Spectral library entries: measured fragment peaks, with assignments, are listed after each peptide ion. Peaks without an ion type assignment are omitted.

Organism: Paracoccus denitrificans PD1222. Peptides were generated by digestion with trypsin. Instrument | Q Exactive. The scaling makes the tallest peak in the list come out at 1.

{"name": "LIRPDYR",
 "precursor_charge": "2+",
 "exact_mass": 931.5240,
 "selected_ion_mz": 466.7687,
 "mz": [70.066,86.097,112.087,129.112,136.076,157.109,158.092,175.119,199.181,227.176,321.156,338.183,353.686,366.250,383.278,458.259,550.263,595.357,689.340,802.428],
 "intensity": [0.287,0.457,0.083,0.012,0.074,0.029,0.042,0.194,0.152,0.037,0.048,1.000,0.018,0.022,0.073,0.019,0.072,0.619,0.042,0.033],
 "annotation": ["imm. P","imm. L/I","imm. R-NH3","imm. R","imm. Y","y1-H2O","y1-NH3","y1","a2","b2","y2-NH3","y2","y5++","b3-NH3","b3","parent-NH3++","y4","b5","y5-NH3","y6-NH3"]}
Reliability: 0.90

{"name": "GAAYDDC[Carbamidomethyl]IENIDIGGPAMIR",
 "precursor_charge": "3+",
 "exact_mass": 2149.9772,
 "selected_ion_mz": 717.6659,
 "mz": [155.082,171.114,175.119,200.103,200.140,201.124,212.103,226.083,228.135,229.119,244.093,276.066,288.203,294.172,322.680,343.162,350.135,357.176,391.092,394.125,419.245,478.195,490.282,575.214,587.334,593.221,644.355,684.351,701.377,735.244,753.251,814.461,866.342,929.488,995.375,1042.568,1109.424,1156.619],
 "intensity": [0.094,0.018,0.156,0.107,0.038,0.124,0.048,0.034,0.040,0.079,0.041,0.032,0.050,0.093,0.033,0.050,0.032,0.033,0.030,0.030,0.029,0.031,0.066,0.028,0.164,0.018,0.293,0.039,1.000,0.032,0.040,0.243,0.053,0.359,0.054,0.033,0.045,0.033],
 "annotation": ["internal-GP","internal-IG","y1","b3","internal-NI-CO","internal-ID-CO","internal-GGP","internal-EN-H2O","internal-NI","internal-ID","internal-EN","internal-DC[Carbamidomethyl]","y2","y5++","y6++","internal-NID","internal-AYD","internal-IEN","internal-DDC[Carbamidomethyl]","internal-YDD","y3","b5","y4","b6-H2O","y5","b6","y6","y7-NH3","y7","b7-H2O","b7","y8","b8","y9","b9","y10","b10","y11"]}
Reliability: 0.99

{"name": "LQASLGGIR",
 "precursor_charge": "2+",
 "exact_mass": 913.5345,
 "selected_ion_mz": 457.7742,
 "mz": [84.045,86.097,101.071,158.093,172.108,173.129,175.119,200.103,201.123,214.155,225.123,242.150,271.178,313.188,345.225,385.219,392.228,402.246,515.330,552.317,602.363,655.390,673.400,784.431,801.457],
 "intensity": [0.014,1.000,0.017,0.014,0.016,0.014,0.082,0.016,0.010,0.028,0.116,0.267,0.011,0.035,0.019,0.016,0.110,0.131,0.047,0.013,0.152,0.016,0.568,0.077,0.042],
 "annotation": ["imm. Q-NH3","imm. L/I","imm. Q","y1-NH3","internal-QA-CO","internal-SL-CO","y1","internal-QA","internal-SL","a2","b2-NH3","b2","y2-NH3","b3","y3","y4-NH3","y8-H2O++","y4","y5","b6-H2O","y6","y7-H2O","y7","y8-NH3","y8"]}
Reliability: 0.99

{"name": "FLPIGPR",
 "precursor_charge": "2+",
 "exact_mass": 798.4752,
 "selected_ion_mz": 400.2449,
 "mz": [70.066,86.097,120.081,143.118,171.114,175.119,183.149,211.144,233.165,255.146,261.160,270.169,312.166,329.194,442.276,539.331],
 "intensity": [0.687,1.000,0.782,0.023,0.038,0.139,0.326,0.116,0.604,0.020,0.073,0.629,0.040,0.372,0.229,0.751],
 "annotation": ["imm. P","imm. L/I","imm. F","internal-IG-CO","internal-IG","y1","internal-LP-CO","internal-LP","a2","y2-NH3","b2","y5++","y3-NH3","y3","y4","y5"]}
Reliability: 0.85